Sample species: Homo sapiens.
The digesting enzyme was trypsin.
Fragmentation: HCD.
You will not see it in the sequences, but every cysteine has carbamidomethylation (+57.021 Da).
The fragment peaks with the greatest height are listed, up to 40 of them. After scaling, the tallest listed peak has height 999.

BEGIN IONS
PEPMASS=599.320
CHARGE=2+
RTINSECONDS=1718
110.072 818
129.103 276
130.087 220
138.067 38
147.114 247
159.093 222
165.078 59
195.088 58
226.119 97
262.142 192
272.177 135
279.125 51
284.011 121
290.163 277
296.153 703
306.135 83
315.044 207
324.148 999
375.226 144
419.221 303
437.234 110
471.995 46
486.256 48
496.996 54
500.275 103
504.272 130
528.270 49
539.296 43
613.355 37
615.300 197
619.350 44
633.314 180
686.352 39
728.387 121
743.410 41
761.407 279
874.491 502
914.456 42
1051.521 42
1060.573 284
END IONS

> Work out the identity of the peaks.
y1+ 147.114
y2+ 262.142
y3+ 375.226
y4+ 504.272
y5+ 633.314
y6+ 761.407
y7+ 874.491
y8+ 1060.573
b2+ 324.148
b3+ 437.234
b8+ 1051.521
y1-H2O+ 129.103
y1-NH3+ 130.087
y4-H2O+ 486.256
y5-H2O+ 615.300
b2-H2O+ 306.135
b3-H2O+ 419.221
a2+ 296.153
internal IKEE 500.275
H immonium 110.072
W immonium 159.093

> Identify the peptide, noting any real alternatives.
HWIKEELDK
Assignment confidence: secure
Runners-up: none close

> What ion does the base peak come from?
You are looking at b2+ at m/z 324.148, which corresponds to the first 2 residues (HW), charge 1+.

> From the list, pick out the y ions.
y1, y2, y3, y4, y5, y6, y7 and y8.

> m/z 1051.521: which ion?
You are looking at b8+ at m/z 1051.521, which corresponds to the first 8 residues (HWIKEELD), charge 1+.

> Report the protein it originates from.
Transcription initiation factor TFIID subunit 2 (TAF2, Q6P1X5), residues 393 to 401.